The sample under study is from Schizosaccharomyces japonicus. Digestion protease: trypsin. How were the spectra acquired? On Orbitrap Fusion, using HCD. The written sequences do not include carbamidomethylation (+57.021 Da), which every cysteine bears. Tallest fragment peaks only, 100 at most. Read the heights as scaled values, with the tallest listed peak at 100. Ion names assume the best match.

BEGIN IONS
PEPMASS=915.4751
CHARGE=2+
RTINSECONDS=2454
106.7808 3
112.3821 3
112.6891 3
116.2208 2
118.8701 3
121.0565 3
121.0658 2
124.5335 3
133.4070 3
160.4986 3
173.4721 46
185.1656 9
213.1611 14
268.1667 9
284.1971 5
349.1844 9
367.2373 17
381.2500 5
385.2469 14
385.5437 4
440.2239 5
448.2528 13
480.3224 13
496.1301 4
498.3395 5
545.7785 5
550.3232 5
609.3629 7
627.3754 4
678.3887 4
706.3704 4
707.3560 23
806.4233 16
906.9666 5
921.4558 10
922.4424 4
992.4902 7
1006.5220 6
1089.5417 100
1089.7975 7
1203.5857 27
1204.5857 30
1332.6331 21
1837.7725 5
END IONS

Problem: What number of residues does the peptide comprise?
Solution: 17 residues long.

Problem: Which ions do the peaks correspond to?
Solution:
| m/z | ion |
|---|---|
| 1089.5417 | y10 |
| 1204.5857 | y11 isotope |
| 1203.5857 | y11 |
| 707.3560 | y6 |
| 1332.6331 | y12 |
| 367.2373 | b4-H2O |
| 806.4233 | y7 |
| 385.2469 | b4 |
| 213.1611 | b2 |
| 448.2528 | y4 |
| 480.3224 | b5-H2O |
| 921.4558 | y8 |
| 185.1656 | a2 |
| 349.1844 | y3 |
| 609.3629 | b6-H2O |
| 992.4902 | y9 |
| 1006.5220 | b10-H2O |
| 284.1971 | b3 |
| 906.9666 | p-NH3^2 |
| 627.3754 | b6 |

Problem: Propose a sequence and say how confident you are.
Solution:
#1 VIATIENPADVCVVSSR (confident)

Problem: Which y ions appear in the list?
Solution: y3, y4, y6, y7, y8, y9, y10, y11 and y12.